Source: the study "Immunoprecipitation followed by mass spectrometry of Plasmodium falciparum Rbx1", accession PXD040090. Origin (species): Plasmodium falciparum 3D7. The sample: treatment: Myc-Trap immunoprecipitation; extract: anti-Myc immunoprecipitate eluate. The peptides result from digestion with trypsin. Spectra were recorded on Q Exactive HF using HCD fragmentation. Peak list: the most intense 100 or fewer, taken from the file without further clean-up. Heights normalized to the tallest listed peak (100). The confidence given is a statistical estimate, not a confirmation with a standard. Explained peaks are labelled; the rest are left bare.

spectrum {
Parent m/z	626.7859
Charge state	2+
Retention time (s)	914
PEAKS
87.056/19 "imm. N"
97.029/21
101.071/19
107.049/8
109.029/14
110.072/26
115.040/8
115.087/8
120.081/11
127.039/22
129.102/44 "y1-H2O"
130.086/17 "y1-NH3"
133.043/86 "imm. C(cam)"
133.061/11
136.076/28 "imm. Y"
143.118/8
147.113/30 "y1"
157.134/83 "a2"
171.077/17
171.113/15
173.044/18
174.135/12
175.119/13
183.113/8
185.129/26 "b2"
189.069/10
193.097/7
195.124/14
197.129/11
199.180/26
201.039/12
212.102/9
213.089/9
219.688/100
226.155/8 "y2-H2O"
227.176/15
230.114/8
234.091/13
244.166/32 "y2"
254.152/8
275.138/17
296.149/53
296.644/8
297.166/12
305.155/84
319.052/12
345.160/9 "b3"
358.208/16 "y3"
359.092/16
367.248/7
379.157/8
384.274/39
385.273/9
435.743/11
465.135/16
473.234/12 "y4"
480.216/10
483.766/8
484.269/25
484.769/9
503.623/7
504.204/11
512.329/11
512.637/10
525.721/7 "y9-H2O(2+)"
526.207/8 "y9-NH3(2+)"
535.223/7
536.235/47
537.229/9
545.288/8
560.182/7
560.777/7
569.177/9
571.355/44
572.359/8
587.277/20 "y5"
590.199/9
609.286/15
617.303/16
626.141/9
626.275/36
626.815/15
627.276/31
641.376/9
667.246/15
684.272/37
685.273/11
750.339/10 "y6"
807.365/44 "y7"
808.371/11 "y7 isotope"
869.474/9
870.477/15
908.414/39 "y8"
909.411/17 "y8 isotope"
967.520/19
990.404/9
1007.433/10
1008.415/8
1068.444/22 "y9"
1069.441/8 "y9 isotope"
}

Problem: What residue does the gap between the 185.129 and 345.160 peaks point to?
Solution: The separation is 160.031, consistent with cysteine (C) with carbamidomethylation at residue mass 160.031.

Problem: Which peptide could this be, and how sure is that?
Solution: ALC(cam)TGYNDNPK, secure